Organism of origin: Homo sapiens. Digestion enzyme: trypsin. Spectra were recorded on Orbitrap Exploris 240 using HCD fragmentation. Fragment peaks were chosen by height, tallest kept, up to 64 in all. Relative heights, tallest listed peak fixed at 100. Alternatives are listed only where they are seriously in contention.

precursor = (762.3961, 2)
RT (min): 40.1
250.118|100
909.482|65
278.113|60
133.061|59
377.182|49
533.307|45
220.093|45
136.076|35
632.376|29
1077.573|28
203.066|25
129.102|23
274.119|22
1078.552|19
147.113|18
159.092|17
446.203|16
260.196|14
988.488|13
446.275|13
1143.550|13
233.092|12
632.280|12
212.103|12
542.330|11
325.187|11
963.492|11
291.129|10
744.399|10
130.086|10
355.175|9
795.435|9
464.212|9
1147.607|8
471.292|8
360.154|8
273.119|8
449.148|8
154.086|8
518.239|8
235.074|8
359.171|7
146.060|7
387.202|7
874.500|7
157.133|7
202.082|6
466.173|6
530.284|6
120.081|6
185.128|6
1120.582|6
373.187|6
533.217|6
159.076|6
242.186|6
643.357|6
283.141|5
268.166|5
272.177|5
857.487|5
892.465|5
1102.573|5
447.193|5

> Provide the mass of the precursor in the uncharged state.
1522.778 Da, calculated as (m/z − 1.00728) × 2.

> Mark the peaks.
y1+ 133.061 | immonium Y 136.076 | IA-CO internal 157.133 | AS internal 159.076 | immonium W 159.092 | IA internal 185.128 | y2-H2O+ 202.082 | y2-NH3+ 203.066 | y2+ 220.093 | IK internal 242.186 | a2+ 250.118 | y3-H2O+ 273.119 | SW internal 274.119 | b2+ 278.113 | y3+ 291.129 | VSW-H2O internal 355.175 | b3-H2O+ 359.171 | b3-NH3+ 360.154 | VSW internal 373.187 | b3+ 377.182 | SWI internal 387.202 | b4-H2O+ 446.203 | b4+ 464.212 | IKQT internal 471.292 | b5-H2O+ 632.280 | y8+ 874.500 | b9-H2O+ 1102.573 | b9+ 1120.582 | y10+ 1147.607

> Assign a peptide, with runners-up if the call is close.
1) NYVSWIKQTIASN: 99%

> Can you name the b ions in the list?
b2, b3, b4 and b9.

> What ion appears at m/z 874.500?
The ion observed at m/z 874.500 is y8+. It represents the last 8 residues (IKQTIASN), charge 1+.